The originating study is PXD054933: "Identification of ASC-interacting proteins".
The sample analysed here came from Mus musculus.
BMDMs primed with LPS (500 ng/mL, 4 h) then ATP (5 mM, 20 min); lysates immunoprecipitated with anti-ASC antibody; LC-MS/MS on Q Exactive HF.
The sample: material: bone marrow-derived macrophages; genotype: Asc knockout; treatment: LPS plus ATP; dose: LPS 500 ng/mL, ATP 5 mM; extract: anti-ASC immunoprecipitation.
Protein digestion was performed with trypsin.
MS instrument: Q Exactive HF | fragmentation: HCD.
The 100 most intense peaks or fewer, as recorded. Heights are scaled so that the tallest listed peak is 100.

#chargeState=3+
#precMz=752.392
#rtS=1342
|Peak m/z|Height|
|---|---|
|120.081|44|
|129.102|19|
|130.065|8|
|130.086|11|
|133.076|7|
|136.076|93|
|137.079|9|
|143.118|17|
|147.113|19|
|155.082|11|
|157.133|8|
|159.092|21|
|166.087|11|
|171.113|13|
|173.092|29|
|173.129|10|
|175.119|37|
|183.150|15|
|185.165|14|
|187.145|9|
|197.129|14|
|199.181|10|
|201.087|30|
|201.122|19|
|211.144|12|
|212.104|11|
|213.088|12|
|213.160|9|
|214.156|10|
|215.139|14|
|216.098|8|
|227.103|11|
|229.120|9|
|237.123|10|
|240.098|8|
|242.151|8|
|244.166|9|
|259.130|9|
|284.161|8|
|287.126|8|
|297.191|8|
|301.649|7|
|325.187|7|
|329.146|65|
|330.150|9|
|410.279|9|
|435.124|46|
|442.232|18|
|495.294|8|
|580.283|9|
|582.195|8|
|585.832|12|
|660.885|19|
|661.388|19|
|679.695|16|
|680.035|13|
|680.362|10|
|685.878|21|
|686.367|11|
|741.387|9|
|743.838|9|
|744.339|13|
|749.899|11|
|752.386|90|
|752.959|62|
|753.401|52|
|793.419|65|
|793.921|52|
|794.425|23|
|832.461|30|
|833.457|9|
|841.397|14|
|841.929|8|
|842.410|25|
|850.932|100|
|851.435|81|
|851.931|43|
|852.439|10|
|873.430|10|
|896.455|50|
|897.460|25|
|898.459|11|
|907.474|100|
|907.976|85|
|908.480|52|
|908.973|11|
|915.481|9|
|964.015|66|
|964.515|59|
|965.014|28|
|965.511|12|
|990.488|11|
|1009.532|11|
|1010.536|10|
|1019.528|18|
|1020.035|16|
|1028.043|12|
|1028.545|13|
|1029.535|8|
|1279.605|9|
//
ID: AEQLLDSQAEVQGLEAEIRR
Posterior probability: 0.99
Not ruled out: none close
Modified residues: none | Theoretical neutral mass: 2254.1553 Da | Share of listed intensity explained: 49% | Bonds covered: 9 of 19 | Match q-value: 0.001 | Protein's organism: Mus musculus | Neutral mass: 2254.154 Da
What each peak is:
a2 173.092
y1 175.119
b2 201.087
b3 329.146
b3 iso1 330.150
b4 442.232
y10^2 585.832
y12^2 685.878
y13-17^2 741.387
y13^2 749.899
y14^2 793.419
y14^2 iso1 793.921
y14^2 iso2 794.425
y15-18^2 841.929
y15-17^2 842.410
y15^2 850.932
y15^2 iso1 851.435
y15^2 iso2 851.931
y15^2 iso3 852.439
y16^2 907.474
y16^2 iso1 907.976
y16^2 iso2 908.480
y16^2 iso3 908.973
y17^2 964.015
y17^2 iso1 964.515
y17^2 iso2 965.014
y17^2 iso3 965.511
y18-17^2 1019.528
y18-17^2 iso1 1020.035
y18^2 1028.043
y18^2 iso1 1028.545